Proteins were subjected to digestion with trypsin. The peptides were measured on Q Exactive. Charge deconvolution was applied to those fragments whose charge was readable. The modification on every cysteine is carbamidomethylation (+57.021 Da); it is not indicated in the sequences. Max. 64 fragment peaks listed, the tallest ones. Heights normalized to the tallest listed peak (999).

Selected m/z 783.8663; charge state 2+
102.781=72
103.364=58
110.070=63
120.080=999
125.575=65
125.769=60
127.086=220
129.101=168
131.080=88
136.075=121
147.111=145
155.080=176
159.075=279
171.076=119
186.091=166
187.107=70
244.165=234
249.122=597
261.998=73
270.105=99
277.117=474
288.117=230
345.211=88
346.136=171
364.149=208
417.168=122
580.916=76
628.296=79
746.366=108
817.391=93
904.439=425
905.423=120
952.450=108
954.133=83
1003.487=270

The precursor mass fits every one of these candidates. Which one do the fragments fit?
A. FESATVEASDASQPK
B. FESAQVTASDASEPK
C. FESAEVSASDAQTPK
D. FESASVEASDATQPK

C - FESAEVSASDAQTPK.

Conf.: firm
Peak assignments: 120.080 = imm(F), 129.101 = y1-H2O, 131.080 = internal-SA-CO, 147.111 = y1, 159.075 = internal-SA, 187.107 = internal-VS, 244.165 = y2, 249.122 = a2, 270.105 = internal-ESA-H2O, 277.117 = b2, 288.117 = internal-ESA, 345.211 = y3, 346.136 = b3-H2O, 364.149 = b3, 746.366 = y7, 817.391 = y8, 904.439 = y9, 1003.487 = y10